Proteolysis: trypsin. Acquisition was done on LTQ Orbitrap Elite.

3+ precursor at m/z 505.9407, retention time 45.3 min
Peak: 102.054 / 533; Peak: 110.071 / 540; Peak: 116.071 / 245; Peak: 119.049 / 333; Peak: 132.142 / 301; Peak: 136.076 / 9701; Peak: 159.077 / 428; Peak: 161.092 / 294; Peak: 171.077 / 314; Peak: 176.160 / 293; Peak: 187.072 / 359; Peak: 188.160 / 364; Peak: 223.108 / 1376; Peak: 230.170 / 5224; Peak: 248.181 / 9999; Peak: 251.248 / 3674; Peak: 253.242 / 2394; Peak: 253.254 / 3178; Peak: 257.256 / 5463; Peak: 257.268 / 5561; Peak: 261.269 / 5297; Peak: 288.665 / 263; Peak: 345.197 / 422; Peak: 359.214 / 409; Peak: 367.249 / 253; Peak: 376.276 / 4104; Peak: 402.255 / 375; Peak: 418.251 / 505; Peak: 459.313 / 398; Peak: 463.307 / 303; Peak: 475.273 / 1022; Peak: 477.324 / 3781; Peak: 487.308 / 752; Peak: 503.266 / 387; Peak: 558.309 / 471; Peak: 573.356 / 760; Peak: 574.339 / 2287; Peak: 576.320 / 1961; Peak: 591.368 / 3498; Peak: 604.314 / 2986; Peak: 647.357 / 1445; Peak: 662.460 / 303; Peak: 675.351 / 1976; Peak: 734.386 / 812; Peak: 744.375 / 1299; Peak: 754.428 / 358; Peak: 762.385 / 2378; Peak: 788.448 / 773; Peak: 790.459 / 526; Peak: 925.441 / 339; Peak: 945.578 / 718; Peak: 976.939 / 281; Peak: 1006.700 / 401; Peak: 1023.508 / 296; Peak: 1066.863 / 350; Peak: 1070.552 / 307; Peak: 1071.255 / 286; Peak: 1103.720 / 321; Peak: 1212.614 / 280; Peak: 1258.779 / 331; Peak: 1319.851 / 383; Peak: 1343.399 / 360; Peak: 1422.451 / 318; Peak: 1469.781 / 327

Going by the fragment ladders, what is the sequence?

The uncharged mass of the precursor at m/z 505.9407 (3+) is 1514.800 Da.

Stepping through the y ions from the C-terminus, beginning from water plus a proton (19.018):
y1 376.276: +357.258 = K(+229.16)
y2 477.324: +101.048 = T
y3 591.368: +114.044 = N
y4 754.428: +163.060 = Y
Whole peptide (MH+) minus the last y ion: 761.38 = an open gap

b ladder, starting at 1.007 for a proton, read from the N-terminus:
b2 418.251: +417.244 = a gap that may be G + M, or S + T, after taking off the terminal +229.16 (this step gives no order)
b3 475.273: +57.022 = G
b4 604.314: +129.041 = E
b5 675.351: +71.037 = A
b6 762.385: +87.034 = S
b7 925.441: +163.056 = Y
The last b ion falls 572.36 short of MH+ minus water, which corresponds to an open gap

Partial sequence: [417.244 Da]GEASYNTK(+229.16).

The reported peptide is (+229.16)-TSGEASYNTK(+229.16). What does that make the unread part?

417.244: (+229.16)-TS, 417.243 by calculation
Total: 1514.798 Da calculated, 1514.800 Da from the precursor.

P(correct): 99%
Peak labels:
m/z 102.05: imm E
m/z 136.08: imm Y
m/z 230.17: intact tag
m/z 376.28: y1
m/z 418.25: b2
m/z 459.31: y2-H2O
m/z 475.27: b3
m/z 477.32: y2
m/z 573.36: y3-H2O
m/z 574.34: y3-NH3
m/z 576.32: a4
m/z 591.37: y3
m/z 604.31: b4
m/z 647.36: a5
m/z 675.35: b5
m/z 734.39: a6
m/z 744.38: b6-H2O
m/z 754.43: y4
m/z 762.39: b6
m/z 925.44: b7